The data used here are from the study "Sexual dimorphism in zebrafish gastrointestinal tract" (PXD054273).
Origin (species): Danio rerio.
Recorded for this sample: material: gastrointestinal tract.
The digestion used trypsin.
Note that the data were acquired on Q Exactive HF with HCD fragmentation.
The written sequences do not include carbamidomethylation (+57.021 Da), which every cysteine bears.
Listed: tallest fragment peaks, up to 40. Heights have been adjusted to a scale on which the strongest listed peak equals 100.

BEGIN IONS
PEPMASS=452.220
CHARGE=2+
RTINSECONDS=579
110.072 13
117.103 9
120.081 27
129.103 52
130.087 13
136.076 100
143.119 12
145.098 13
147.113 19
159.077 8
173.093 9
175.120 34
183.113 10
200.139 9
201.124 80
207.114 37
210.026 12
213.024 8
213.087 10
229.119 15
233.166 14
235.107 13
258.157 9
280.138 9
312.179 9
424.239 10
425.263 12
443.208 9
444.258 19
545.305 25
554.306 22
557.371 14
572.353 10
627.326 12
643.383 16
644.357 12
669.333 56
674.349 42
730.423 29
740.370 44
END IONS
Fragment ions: 175.120 -> y1 +R, 312.179 -> y2 +H, 425.263 -> y3 +L, 554.306 -> y4 +E, 669.333 -> y5 +D, 740.370 -> y6 +A, 235.107 -> b2 +YA, 207.114 -> a2, 110.072 -> imm(H), 136.076 -> imm(Y)
Proposed peptide: YADELHR
Estimated probability: 99%
Modified residues: none
Theoretical neutral mass: 902.4246 Da
Share of listed intensity explained: 39%
Cleavages seen: 6 of 6
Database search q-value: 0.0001
Observed mass: 902.425 Da